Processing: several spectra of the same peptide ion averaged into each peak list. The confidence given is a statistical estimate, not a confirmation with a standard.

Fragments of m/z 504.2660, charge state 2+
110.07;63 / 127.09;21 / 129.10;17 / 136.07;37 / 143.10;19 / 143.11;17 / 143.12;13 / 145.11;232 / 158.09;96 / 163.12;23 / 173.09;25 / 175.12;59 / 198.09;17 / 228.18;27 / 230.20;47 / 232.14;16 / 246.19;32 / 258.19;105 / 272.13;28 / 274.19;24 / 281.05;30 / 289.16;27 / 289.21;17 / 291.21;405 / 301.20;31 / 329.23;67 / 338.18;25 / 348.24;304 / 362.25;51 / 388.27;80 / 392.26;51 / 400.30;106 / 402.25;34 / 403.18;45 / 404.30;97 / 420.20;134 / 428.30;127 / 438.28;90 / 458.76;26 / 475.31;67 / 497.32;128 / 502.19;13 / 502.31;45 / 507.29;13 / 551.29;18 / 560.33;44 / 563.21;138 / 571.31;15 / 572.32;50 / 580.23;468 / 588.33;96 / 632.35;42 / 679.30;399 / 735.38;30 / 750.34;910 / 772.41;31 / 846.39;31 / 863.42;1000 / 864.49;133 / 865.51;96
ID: [iTRAQ4plex]-LAVC[Carbamidomethyl]MGGR
P(correct): 0.99
PTMs: an iTRAQ 4-plex tag on the N-terminus and carbamidomethylation on C4
Order taken from the database: none
Fragment annotation:
y1	175.12
y2	232.14
y3	289.16
y4	420.20
y5	580.23
y6	679.30
y7	750.34
b1	258.19
b2	329.23
b3	428.30
b4	588.33
y1-NH3	158.09
y3-NH3	272.13
y4-NH3	403.18
y5-NH3	563.21
a1	230.20
a3	400.30
a4	560.33
cleaved tag	145.11

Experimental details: The material is from Plasmodium falciparum. Note that fragmentation was by HCD.